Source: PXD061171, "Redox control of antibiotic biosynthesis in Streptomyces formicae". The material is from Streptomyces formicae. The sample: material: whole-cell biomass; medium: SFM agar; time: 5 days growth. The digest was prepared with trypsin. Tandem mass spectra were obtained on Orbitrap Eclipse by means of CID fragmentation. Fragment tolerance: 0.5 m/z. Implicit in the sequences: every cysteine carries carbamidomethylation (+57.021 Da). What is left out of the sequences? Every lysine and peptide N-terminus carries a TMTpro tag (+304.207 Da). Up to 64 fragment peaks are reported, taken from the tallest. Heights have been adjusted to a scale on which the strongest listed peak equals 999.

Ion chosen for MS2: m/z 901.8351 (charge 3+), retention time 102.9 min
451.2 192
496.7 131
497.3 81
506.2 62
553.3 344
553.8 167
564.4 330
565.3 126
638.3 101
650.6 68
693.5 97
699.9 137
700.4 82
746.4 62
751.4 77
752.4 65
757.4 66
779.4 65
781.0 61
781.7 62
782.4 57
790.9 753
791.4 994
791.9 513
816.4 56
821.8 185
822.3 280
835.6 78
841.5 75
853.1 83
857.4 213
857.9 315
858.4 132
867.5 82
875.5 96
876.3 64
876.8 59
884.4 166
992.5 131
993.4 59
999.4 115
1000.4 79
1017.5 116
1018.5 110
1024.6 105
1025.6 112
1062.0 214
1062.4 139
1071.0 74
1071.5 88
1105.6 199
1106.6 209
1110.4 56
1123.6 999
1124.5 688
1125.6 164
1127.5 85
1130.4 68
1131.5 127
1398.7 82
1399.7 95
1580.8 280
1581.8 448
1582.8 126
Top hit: AFDISATIPPDSWYGTLLK
Probability: 0.90
Alternatives: none
Mods: only the fixed ones | Molecular formula: C115[13C]14H197N23[15N]4O35 | Theoretical neutral mass: 2702.4816 Da | Precursor mass error: +0.7 ppm | Share of listed intensity explained: 39% | Backbone bonds with an ion: 6 of 18 | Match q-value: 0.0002 | From protein: Ferrous iron transport permease EfeU (KY5_2275, A0A291Q725) | Residues: 215-233 | Protein's organism: Streptomyces formicae
Peaks accounted for: 1123.6 = b(8); 791.4 = y(11)++; 1124.5 = b(8) 13C; 564.4 = y(2); 1580.8 = y(11); 1105.6 = b(8)-H2O; 451.2 = y(1); 992.5 = b(7)-H2O; 565.3 = y(2) 13C; 1024.6 = y(16)-H2O++; 638.3 = b(3); 1127.5 = b(18)++; 835.6 = y(5); 751.4 = b(4); 650.6 = b(10)-H2O++; 993.4 = b(7)-H2O 13C